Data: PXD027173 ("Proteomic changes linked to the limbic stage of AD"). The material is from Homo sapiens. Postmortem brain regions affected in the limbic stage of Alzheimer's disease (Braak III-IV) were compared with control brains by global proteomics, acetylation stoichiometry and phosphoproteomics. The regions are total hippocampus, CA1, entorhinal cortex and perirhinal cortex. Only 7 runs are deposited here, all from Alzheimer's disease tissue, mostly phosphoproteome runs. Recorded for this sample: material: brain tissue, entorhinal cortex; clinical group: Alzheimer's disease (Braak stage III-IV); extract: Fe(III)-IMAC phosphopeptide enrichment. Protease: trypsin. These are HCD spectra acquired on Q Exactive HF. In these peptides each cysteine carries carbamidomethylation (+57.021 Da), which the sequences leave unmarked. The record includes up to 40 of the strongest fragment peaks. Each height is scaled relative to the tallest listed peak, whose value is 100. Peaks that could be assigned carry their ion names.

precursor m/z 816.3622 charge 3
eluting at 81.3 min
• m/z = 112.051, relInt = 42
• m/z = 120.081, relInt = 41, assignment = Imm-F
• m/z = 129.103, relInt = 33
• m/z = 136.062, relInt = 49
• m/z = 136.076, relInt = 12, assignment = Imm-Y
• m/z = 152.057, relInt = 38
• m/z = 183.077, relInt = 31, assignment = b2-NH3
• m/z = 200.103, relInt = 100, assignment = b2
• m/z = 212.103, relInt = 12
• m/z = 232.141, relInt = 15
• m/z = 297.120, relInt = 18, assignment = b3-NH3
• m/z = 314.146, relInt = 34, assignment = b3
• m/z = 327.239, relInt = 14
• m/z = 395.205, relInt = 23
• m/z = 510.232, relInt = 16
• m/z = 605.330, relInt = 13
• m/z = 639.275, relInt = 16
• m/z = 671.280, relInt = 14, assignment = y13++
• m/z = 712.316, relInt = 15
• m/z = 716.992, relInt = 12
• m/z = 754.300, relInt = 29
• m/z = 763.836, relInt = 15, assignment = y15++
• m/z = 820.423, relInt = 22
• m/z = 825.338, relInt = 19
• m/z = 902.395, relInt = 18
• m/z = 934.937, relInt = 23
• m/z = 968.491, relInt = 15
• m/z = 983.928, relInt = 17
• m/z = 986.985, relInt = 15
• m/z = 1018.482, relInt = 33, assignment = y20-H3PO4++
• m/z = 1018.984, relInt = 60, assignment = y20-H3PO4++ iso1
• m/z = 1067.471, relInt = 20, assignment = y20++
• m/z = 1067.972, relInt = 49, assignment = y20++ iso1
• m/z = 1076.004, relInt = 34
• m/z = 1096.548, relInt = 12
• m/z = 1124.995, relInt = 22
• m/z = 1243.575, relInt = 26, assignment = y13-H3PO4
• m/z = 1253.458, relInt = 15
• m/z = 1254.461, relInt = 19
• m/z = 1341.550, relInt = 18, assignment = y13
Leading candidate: AQNPAYFEGKPAS[+79.9663]LDEGAM[+15.9949]AGAR, weak, 60%; alternatively something else, weak, 40%